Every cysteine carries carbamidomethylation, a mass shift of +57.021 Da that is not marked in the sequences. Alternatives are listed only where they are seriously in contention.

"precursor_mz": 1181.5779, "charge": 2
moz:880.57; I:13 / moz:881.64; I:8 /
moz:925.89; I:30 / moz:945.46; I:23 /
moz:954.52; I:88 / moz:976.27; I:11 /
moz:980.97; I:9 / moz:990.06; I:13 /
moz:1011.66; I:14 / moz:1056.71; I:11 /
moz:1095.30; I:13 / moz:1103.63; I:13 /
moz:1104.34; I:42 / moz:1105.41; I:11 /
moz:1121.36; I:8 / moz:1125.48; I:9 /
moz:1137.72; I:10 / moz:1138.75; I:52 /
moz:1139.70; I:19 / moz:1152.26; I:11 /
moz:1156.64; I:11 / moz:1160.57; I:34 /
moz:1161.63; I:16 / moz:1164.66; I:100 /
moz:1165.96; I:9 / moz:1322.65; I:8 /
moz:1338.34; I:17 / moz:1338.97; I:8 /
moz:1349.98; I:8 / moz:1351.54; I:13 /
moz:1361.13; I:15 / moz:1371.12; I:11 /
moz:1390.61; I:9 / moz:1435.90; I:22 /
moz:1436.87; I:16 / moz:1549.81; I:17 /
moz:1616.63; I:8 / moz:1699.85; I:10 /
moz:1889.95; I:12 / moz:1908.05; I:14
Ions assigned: y7 at 880.57, y8 at 1011.66, y11 at 1435.90, y15^2 at 925.89, y19^2 at 1103.63, b12 at 1351.54, y9-18 at 1156.64, y16-17 at 1889.95, y7 iso1 at 881.64, y11 iso1 at 1436.87
Peptide candidates:
1. (carb)-LDIAGPGFINFYMNNQYLTK [40%]
2. anything else [60%]
Precursor neutral mass: 2361.141 Da

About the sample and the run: Derived from Bacillus subtilis subsp. subtilis str. 168. Sample conditions: strain: 168 trp+; material: cells; extract: Lys-C digest; method: LTQ Orbitrap Elite, CID. Fragmentation | CID. Fragment masses are of low resolution, good to about 0.5 m/z.